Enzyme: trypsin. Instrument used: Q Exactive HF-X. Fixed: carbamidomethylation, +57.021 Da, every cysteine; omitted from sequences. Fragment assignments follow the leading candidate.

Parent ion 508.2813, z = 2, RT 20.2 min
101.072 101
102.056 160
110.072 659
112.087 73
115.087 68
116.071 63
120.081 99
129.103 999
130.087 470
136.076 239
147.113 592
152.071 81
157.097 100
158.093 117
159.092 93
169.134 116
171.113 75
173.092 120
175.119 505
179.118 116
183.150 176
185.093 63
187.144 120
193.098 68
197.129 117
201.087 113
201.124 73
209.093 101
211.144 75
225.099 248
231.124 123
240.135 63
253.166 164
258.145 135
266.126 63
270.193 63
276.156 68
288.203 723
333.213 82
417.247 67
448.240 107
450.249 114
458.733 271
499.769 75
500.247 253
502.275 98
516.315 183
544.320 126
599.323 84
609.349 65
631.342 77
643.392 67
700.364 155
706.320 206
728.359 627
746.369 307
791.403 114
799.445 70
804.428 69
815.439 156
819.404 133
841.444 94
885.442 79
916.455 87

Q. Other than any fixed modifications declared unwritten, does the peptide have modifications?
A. No.

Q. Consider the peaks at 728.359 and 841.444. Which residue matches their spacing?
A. gap=113.085; residue=leucine or isoleucine (L/I); residue mass=113.084

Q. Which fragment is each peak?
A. 102.056 [imm(E)] | 112.087 [imm(R-NH3)] | 158.093 [y1-NH3] | 175.119 [y1] | 253.166 [b2-NH3] | 270.193 [b2] | 288.203 [y2] | 417.247 [y3] | 499.769 [prec-NH3(2+)] | 500.247 [b4] | 516.315 [y4] | 631.342 [y5] | 700.364 [a6] | 728.359 [b6] | 746.369 [y6] | 841.444 [b7] | 885.442 [y7-NH3]

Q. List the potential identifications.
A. LRDDVELR, 0.99

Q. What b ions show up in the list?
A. b2, b4, b6 and b7.

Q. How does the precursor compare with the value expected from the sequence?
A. The calculated m/z comes out at 508.2802, for an error of +2.2 ppm.

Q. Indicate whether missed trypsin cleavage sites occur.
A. Yes; the enzyme missed 1, after R2.